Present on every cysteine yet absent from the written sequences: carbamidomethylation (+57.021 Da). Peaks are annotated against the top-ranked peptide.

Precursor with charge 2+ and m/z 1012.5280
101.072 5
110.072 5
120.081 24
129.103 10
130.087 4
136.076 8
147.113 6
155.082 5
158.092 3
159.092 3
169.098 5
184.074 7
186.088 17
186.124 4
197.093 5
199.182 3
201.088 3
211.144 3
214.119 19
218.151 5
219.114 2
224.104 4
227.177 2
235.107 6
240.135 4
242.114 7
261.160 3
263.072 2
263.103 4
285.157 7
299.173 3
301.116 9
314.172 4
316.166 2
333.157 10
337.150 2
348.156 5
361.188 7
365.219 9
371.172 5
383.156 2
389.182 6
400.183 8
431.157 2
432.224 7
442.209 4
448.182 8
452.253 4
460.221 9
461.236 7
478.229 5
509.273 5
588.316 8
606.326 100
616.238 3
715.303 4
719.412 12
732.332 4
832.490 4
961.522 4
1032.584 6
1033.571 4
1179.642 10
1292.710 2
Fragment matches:
y1 147.11
y2 218.15
y3 365.22
y4 452.25
y5 509.27
y6 606.33
y7 719.41
y8 832.49
y10 1032.58
y11 1179.64
b2 214.12
b3 285.16
b4 400.18
b7 732.33
y1-H2O 129.10
y1-NH3 130.09
y6-H2O 588.32
b2-NH3 197.09
b4-NH3 383.16
b7-NH3 715.30
a2 186.12
internal PG 155.08
internal NA-CO 158.09
internal NA 186.09
internal LL-CO 199.18
internal AE 201.09
internal LP 211.14
internal FA 219.11
internal PGS-H2O 224.10
internal LL 227.18
internal SF 235.11
internal PGS 242.11
internal IF 261.16
internal DF 263.10
internal GQI 299.17
internal NAD 301.12
internal AEL 314.17
internal FGQ 333.16
internal FAE 348.16
internal PGSF 389.18
internal NADF 448.18
internal PGSFA 460.22
imm Q 101.07
imm F 120.08
Likeliest peptide: VNADFGQIFAELLPGSFAK
Confidence in the match: 0.99
Modifications: none; Theoretical neutral mass: 2023.0415 Da; Precursor mass error: -0.0 ppm; Bond coverage: 14 of 18; From protein: Structural maintenance of chromosomes protein (NCU07679, Q7S9M2); Taxon: Neurospora crassa; Order not fixed by the main ion series: V1-N2, F5-Q7, A10-E11

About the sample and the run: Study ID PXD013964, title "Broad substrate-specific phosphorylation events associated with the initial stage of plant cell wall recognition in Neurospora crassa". The sample is from Neurospora crassa. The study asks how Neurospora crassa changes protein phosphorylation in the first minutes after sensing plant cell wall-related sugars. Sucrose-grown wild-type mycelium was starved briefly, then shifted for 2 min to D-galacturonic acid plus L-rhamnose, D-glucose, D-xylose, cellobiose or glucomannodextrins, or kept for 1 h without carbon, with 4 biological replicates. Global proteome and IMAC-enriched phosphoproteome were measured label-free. The proteins underwent trypsin digestion. The measurements were made on Q Exactive.